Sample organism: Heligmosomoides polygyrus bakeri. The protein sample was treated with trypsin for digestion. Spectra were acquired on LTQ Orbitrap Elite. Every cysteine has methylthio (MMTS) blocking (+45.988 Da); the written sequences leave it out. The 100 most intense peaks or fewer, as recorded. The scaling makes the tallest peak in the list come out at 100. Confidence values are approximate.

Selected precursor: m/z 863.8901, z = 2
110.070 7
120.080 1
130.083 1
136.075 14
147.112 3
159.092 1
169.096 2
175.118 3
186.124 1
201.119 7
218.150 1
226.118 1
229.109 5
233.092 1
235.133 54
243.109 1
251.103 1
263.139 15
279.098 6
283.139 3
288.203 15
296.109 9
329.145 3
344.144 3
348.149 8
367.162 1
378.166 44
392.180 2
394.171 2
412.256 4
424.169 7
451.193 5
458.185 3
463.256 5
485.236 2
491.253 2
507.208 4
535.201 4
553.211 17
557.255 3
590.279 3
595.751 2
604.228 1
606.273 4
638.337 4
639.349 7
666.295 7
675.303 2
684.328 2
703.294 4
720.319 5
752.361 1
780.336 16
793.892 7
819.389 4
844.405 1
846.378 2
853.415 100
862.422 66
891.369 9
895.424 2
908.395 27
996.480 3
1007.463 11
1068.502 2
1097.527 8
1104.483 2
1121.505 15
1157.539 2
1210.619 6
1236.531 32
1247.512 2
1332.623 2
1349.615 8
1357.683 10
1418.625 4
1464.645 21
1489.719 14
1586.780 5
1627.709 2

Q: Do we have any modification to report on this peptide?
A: Negative.

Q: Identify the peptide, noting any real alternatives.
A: VYDIDNVQNIEQCK
Posterior probability: 99%

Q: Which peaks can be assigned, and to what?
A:
147.112: y1
296.109: y2
424.169: y3
553.211: y4
666.295: y5
780.336: y6
908.395: y7
1007.463: y8
1121.505: y9
1236.531: y10
1349.615: y11
1464.645: y12
1627.709: y13
263.139: b2
378.166: b3
491.253: b4
606.273: b5
720.319: b6
819.389: b7
535.201: y4-18
891.369: y7-17
1104.483: y9-17
703.294: b6-17
1157.539: b10-17
463.256: a4
243.109: internal QN
251.103: internal YD-28
279.098: internal YD
329.145: internal DNV
344.144: internal DID
392.180: internal YDI
458.185: internal DIDN
485.236: internal QNIE
507.208: internal YDID
136.075: immonium Y

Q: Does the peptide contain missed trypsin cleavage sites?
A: No missed cleavages.